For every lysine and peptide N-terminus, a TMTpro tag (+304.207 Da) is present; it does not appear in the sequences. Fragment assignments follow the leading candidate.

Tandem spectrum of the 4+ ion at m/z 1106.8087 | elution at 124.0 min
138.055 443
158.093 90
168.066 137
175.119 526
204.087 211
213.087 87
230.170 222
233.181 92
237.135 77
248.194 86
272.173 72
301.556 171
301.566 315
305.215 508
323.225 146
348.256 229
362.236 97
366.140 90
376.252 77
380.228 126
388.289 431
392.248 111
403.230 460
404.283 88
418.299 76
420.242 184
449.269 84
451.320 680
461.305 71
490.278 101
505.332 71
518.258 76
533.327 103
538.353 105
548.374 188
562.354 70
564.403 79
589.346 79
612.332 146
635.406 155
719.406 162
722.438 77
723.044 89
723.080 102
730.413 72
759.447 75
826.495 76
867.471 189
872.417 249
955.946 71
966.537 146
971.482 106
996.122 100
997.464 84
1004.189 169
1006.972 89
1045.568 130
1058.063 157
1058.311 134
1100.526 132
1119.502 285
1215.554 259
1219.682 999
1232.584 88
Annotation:
y1 +R: 175.119
y3 +ID: 403.230
y4 +D: 518.258
y6 +VI: 730.413
y7 +H: 867.471
y8 +V: 966.537
y11 +PGV: 1219.682
y12++ +K: 826.495
y15++ +LIL: 996.122
b1 +G: 362.236
b2 +S: 449.269
b3 +Y: 612.332
b5 +ME: 872.417
b6 +V: 971.482
b7 +E: 1100.526
b8 +D: 1215.554
y1-NH3: 158.093
b14-H3PO4++: 955.946
PGVVH internal: 490.278
PGVVHV internal: 589.346
whole tag: 305.215
Likeliest peptide: GSYMEVEDNRS[+79.9663]QVET[+79.9663]EDLILKPGVVHVIDIDR
Match confidence: 0.90
Other candidates: nothing close
Formula: C173[13C]14H307N45[15N]4O67P2S; Calculated mass: 4423.1669 Da; Mass error: +8.8 ppm; Bonds covered: 16 of 31; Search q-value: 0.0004; From protein: Aquaporin-4 (Aqp4, P55088); Position in protein: 275-306; Species: Mus musculus; Precursor neutral mass: 4423.206 Da; Order not fixed by the main ion series: M4-E5, N9-D17, P22-V24, V27-I28, I30-D31

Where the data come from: The sample was prepared from Mus musculus. Brain proteome and phosphoproteome of APP knock-in (NL-G-F) mice were profiled with TMT labelling and compared with wild type controls to understand molecular changes in amyloid pathology. Sample details: material: brain. Enzymatic digestion was performed using trypsin. Spectra were recorded on Q Exactive HF using HCD fragmentation.